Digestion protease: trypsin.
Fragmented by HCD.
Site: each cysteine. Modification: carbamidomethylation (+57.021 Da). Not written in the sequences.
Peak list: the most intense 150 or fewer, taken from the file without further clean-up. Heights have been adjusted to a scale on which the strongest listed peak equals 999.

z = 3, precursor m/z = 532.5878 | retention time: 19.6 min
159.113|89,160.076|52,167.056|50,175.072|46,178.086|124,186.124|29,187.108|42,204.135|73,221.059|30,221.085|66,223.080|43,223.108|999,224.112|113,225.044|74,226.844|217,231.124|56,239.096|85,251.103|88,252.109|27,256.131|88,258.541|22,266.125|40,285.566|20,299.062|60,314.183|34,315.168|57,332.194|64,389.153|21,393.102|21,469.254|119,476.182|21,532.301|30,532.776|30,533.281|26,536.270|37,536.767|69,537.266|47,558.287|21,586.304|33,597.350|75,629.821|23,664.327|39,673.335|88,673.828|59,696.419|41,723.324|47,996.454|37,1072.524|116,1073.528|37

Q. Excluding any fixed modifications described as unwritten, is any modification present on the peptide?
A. Yep: deamidation on Q8.

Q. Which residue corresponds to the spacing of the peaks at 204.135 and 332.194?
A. They sit 128.059 apart, and that matches glutamine (Q) (residue mass 128.059).

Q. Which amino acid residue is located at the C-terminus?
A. Lysine, i.e. K.

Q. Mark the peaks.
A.
204.135  y(2)
332.194  y(3)
469.254  y(4)
597.350  y(5)
696.419  y(6)
1072.524  y(9)
536.767  y(9)²⁺
586.304  y(10)²⁺
629.821  y(11)²⁺
673.335  y(12)²⁺
251.103  b(2)
186.124  y(2)-H2O
187.108  y(2)-NH3
314.183  y(3)-H2O
315.168  y(3)-NH3
664.327  y(12)-H2O²⁺
223.108  a(2)
175.072  SS internal
266.125  HQ internal
389.153  CQ(deam)V internal
476.182  VSCQ(deam) internal
224.112  a(2) isotope
252.109  b(2) isotope
537.266  y(9)²⁺ isotope
1073.528  y(9) isotope

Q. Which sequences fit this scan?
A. SYSSVSCQ(deam)VKHQGK
Confidence in the match: 0.95

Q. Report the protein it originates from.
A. Immmunoglobulin lambda light chain variable region (IGL, A0A0A1E6N5), residues 212 to 225 (shared; other genes: 2).

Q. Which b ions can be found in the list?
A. b2.

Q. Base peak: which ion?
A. The ion a(2) accounts for m/z 223.108: the first 2 residues (SY), charge 1+, minus CO.